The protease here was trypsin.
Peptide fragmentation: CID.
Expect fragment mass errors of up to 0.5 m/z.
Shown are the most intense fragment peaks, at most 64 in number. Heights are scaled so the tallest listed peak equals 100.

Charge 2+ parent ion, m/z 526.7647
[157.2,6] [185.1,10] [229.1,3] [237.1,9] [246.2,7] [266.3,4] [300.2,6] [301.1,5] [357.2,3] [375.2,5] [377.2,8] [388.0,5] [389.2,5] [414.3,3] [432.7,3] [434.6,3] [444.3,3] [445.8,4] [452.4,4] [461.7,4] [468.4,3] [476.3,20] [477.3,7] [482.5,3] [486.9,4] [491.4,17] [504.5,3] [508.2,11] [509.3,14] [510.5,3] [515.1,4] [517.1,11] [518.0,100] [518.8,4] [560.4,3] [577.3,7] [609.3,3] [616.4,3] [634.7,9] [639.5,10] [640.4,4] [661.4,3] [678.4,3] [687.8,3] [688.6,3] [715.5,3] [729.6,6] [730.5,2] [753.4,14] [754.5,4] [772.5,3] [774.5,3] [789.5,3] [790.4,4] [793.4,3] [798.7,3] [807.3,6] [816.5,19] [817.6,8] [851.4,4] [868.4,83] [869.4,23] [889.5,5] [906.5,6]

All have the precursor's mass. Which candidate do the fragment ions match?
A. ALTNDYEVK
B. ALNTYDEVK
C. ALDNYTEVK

Selected: C, ALDNYTEVK. Matching the b and y ions to the spectrum gives 10 for A, 10 for B and 16 for C.

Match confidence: very high
Peak labels: y2 +VK (246.2); y3 +E (375.2); y4 +T (476.3); y5 +Y (639.5); y6 +N (753.4); y6++ (377.2); y7 +D (868.4); y8++ +L (491.4); b2 +AL (185.1); b3 +D (300.2); b4 +N (414.3); b5 +Y (577.3); b6 +T (678.4); b7 +E (807.3); b8 +V (906.5); y7-NH3 (851.4); b5-NH3 (560.4); b6-NH3 (661.4); b7-NH3 (790.4); b8-NH3 (889.5); a2 (157.2); precursor-H2O++ (518.0); y4 13C (477.3); y5 13C (640.4); y6 13C (754.5); y7 13C (869.4)